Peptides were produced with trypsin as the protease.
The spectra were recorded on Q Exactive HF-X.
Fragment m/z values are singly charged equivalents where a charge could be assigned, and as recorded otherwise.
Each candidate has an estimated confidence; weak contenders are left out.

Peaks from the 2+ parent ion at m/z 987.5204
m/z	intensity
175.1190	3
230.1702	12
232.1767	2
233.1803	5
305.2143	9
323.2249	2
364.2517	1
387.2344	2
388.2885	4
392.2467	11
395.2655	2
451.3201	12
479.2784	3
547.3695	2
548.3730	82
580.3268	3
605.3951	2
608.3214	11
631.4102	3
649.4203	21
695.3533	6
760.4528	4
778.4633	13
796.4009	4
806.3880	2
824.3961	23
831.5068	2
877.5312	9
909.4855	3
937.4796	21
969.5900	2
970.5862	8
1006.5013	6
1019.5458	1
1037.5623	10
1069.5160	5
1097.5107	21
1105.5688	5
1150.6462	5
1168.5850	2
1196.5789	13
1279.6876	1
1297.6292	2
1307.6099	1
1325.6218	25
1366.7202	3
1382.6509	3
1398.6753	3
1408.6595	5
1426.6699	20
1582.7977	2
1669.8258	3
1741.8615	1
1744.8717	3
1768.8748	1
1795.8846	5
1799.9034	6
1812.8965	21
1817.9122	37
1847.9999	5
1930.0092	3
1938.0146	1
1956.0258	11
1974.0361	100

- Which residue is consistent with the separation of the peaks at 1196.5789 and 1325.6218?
  The two peaks differ by 129.0429; this matches glutamate (E), residue mass 129.0426.

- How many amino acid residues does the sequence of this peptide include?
  Residue count: 12.

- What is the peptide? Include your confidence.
  (tmtpro)-SSESELC(cam)VETPK(tmtpro) - firm

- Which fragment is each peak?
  {"451.3201": "y1+", "548.3730": "y2+", "649.4203": "y3+", "778.4633": "y4+", "877.5312": "y5+", "1037.5623": "y6+", "1150.6462": "y7+", "1279.6876": "y8+", "1366.7202": "y9+", "1582.7977": "y11+", "392.2467": "b1+", "479.2784": "b2+", "608.3214": "b3+", "695.3533": "b4+", "824.3961": "b5+", "937.4796": "b6+", "1097.5107": "b7+", "1196.5789": "b8+", "1325.6218": "b9+", "1426.6699": "b10+", "631.4102": "y3-H2O+", "760.4528": "y4-H2O+", "1019.5458": "y6-H2O+", "806.3880": "b5-H2O+", "1307.6099": "b9-H2O+", "1408.6595": "b10-H2O+", "364.2517": "a1+", "580.3268": "a3+", "796.4009": "a5+", "909.4855": "a6+", "1069.5160": "a7+", "1168.5850": "a8+", "1297.6292": "a9+", "1398.6753": "a10+", "1974.0361": "precursor+", "305.2143": "intact tag"}

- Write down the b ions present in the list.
  b1, b2, b3, b4, b5, b6, b7, b8, b9 and b10.

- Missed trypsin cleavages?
  Missed cleavages: none.